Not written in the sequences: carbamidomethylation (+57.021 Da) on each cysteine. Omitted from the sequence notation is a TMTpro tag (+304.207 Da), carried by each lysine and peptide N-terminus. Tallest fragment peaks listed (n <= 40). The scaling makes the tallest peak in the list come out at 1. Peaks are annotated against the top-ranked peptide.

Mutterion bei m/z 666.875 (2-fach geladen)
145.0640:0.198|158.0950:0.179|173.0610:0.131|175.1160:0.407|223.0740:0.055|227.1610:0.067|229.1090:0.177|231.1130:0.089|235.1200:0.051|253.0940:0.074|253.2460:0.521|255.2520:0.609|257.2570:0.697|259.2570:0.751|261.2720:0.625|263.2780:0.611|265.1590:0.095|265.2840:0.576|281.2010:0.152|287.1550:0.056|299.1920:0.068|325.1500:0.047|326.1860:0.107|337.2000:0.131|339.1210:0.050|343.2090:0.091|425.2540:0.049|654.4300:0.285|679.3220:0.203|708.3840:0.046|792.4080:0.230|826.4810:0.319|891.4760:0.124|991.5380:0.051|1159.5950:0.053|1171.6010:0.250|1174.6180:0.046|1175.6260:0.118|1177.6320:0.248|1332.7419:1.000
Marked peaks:
y3 +PAR: 343.2090
y6 +LVV: 654.4300
y8 +GD: 826.4810
b4: 679.3220
b5 +L: 792.4080
b6 +V: 891.4760
y1-NH3: 158.0950
y3-NH3: 326.1860
y4-NH3: 425.2540
precursor: 1332.7419
Match: SDGDLVVPAR
How sure: firm
Close rivals: nothing close
PTMs: only the fixed ones
Molecular formula: C51[13C]7H98N14[15N]2O19
Backbone bonds with an ion: 5 of 9
Protein's organism: Cricetulus griseus
Neutral mass: 1331.735 Da

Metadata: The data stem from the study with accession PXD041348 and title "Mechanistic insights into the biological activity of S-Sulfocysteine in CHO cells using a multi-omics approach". The biological source of the sample is Cricetulus griseus. Experimental condition: run type: fraction series; strain: CHO-K1 GS; material: cells; extract: tryptic peptides, high pH reversed-phase fraction; fraction: fraction 1. Cleavage enzyme: trypsin. Instrument of acquisition: timsTOF Pro.